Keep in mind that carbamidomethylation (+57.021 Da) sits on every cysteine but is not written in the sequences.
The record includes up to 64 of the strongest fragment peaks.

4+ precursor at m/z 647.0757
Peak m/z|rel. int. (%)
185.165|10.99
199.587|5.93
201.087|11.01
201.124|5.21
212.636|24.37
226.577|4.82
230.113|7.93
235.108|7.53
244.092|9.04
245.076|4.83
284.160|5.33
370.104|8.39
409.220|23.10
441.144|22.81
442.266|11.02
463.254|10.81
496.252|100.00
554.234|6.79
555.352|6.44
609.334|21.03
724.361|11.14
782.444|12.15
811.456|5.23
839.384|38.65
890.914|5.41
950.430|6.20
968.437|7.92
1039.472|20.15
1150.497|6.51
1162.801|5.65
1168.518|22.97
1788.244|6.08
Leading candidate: VLTQIGTSIQDFIEAEDDLSSFR at M+1, probability 90%
PTMs: none; Molecular formula: C113H178N28O41; Share of listed intensity explained: 75%; Taxon: Homo sapiens
Peaks accounted for: 185.165 a2, 201.087 EA internal, 201.124 SI internal, 230.113 TQ internal, 235.108 SF internal, 244.092 QD internal, 245.076 ED internal, 409.220 y3, 442.266 b4, 496.252 y4, 555.352 b5, 609.334 y5, 724.361 y6, 782.444 b8-18, 839.384 y7, 950.430 y8-18, 968.437 y8, 1039.472 y9, 1150.497 y10-18, 1168.518 y10

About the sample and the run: Organism(s): Homo sapiens. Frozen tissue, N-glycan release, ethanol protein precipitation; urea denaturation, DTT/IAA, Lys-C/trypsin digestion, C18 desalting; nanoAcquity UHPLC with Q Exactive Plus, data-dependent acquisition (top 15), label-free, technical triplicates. Proteins were digested with trypsin. The method of fragmentation was HCD.